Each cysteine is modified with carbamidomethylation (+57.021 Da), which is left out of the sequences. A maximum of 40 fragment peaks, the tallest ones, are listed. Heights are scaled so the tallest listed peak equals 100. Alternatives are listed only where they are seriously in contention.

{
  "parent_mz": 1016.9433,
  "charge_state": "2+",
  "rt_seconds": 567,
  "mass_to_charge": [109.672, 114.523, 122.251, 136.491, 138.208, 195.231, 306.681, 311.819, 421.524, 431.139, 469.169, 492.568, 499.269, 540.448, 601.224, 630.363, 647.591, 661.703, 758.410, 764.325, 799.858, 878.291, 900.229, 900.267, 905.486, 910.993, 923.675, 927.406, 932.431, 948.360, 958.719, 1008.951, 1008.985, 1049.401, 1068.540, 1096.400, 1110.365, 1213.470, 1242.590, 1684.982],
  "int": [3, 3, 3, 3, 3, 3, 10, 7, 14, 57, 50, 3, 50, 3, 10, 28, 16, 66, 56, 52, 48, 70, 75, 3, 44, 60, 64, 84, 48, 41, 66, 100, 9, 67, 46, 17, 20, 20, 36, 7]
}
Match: NSSVCENSSYFQQLQNK 90%
PTMs: only the fixed ones; Molecular formula: C84H129N25O32S; Calculated mass: 2031.8956 Da; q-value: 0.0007; From protein: 7-methylguanosine phosphate-specific 5'-nucleotidase (Nt5c3b, Q3UFY7); Residues: 206-222; Taxon: Mus musculus; Precursor neutral mass: 2031.872 Da
Assigned peaks:
y5+: 630.363
y6+: 758.410
y7+: 905.486
y8+: 1068.540
y10+: 1242.590

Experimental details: The sample material stems from Mus musculus. Sample conditions: method: nanoLC-MS/MS, timsTOF Pro. Cleavage enzyme: trypsin.